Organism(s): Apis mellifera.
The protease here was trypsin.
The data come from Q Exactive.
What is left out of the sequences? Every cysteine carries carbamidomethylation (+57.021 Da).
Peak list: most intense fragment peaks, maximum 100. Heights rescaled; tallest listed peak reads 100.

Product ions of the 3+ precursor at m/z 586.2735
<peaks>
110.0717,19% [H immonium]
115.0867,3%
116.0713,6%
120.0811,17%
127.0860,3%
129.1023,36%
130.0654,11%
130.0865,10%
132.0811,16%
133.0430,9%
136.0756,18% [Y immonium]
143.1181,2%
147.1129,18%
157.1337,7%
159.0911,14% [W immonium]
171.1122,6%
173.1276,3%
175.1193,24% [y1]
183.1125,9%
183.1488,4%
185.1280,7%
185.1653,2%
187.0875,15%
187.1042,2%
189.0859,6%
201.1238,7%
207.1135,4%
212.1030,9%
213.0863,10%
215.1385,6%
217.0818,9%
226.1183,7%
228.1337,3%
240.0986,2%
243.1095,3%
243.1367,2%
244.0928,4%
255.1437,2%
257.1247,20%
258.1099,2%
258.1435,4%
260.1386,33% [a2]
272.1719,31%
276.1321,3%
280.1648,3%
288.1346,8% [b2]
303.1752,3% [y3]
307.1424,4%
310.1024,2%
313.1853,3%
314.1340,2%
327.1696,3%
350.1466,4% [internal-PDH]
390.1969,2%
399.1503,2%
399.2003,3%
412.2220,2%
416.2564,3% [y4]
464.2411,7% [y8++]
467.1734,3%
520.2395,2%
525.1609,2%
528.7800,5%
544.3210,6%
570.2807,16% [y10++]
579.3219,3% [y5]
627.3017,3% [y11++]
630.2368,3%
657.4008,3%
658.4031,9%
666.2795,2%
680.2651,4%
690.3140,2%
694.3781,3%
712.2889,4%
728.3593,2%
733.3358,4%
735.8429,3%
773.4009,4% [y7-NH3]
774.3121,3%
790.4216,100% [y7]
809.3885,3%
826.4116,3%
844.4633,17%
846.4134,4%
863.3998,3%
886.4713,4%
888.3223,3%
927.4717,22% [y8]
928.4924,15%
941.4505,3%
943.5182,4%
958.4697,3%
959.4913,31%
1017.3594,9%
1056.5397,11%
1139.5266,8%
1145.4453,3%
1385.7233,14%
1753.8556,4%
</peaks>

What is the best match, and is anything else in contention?
TWSENPDHPNYLAGR (very high, 99%)